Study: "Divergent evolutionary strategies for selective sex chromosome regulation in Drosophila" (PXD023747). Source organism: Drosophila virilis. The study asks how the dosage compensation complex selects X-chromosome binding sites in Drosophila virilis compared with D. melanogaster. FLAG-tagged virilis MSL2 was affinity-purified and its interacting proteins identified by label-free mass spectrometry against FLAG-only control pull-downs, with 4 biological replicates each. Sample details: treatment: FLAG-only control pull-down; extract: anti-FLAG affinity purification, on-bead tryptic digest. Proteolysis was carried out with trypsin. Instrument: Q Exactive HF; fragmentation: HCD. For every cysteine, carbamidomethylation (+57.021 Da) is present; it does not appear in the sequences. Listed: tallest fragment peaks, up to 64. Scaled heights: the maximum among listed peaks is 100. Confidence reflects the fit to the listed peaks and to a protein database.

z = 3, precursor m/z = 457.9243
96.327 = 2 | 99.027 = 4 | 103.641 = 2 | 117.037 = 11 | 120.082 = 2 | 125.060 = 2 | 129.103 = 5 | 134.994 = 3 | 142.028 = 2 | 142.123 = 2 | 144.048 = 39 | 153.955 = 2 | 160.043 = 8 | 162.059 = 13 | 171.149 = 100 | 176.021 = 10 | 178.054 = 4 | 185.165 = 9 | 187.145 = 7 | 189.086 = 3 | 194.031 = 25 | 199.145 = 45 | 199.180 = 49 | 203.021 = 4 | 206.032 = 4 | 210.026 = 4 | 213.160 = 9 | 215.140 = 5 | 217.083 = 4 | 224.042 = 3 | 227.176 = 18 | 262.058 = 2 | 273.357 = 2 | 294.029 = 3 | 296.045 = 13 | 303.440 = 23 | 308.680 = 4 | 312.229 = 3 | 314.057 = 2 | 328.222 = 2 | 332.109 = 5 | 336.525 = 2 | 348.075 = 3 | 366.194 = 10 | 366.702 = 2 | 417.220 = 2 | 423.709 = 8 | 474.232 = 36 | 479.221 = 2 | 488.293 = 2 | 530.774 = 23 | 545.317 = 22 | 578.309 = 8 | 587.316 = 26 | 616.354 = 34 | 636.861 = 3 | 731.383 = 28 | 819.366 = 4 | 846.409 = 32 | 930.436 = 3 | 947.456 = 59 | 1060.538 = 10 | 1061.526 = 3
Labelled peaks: 488.293 y4, 545.317 y5 +G, 616.354 y6 +A, 308.680 y6 2+, 731.383 y7 +D, 366.194 y7 2+, 846.409 y8 +D, 423.709 y8 2+, 947.456 y9 +T, 474.232 y9 2+, 1060.538 y10 +L, 530.774 y10 2+, 587.316 y11 2+ +L, 199.145 b2 +VV, 312.229 b3 +L, 129.103 y1-H2O, 930.436 y9-NH3, 578.309 y11-H2O 2+, 171.149 a2, 185.165 int VL-CO, 187.145 int LT-CO, 189.086 int TD-CO, 199.180 int LL-CO, 213.160 int VL, 215.140 int LT, 217.083 int TD, 227.176 int LL, 328.222 int LLT, 332.109 int TDD
Best hit: VVLLTDDAGNRAK 0.99
Modified residues: none; Elemental formula: C58H102N18O20; Mass error: -0.5 ppm; Backbone bonds with an ion: 8 of 12; Protein's organism: Drosophila virilis; Measured neutral mass: 1370.751 Da; Order taken from the database: N10-K13